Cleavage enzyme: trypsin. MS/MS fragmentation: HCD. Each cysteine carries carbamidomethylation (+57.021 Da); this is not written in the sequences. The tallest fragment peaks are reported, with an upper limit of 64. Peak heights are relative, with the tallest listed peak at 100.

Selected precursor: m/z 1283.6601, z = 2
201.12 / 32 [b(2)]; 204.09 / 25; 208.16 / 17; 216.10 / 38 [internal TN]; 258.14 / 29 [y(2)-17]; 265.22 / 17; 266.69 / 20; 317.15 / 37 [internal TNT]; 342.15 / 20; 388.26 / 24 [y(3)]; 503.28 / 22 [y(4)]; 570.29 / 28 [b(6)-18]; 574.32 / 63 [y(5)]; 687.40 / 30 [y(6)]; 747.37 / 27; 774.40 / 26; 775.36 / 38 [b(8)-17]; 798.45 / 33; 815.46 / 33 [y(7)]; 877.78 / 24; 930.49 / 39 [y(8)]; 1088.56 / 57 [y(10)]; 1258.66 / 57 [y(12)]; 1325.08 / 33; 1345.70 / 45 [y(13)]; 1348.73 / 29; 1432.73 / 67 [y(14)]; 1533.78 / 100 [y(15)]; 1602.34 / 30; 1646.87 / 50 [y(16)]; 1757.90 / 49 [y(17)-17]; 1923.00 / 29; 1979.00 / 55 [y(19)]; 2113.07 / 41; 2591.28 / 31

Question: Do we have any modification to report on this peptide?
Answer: No, nothing to report.

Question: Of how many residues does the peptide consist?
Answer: Residues: 25.

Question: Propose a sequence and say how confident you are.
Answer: TVTNTAGFQLTSSGLSADQLADLQK
Conf.: secure, 99%
Close rivals: -

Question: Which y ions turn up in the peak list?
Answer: y3, y4, y5, y6, y7, y8, y10, y12, y13, y14, y15, y16 and y19.

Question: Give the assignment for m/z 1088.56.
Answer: m/z: 1088.56 | Ion: y(10) | Description: the last 10 residues (SADQLADLQK), charge 1+

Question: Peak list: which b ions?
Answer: b2.

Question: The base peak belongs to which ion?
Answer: The signal at m/z 1533.78 corresponds to y(15), namely the last 15 residues (TSSGLSADQLADLQK), charge 1+.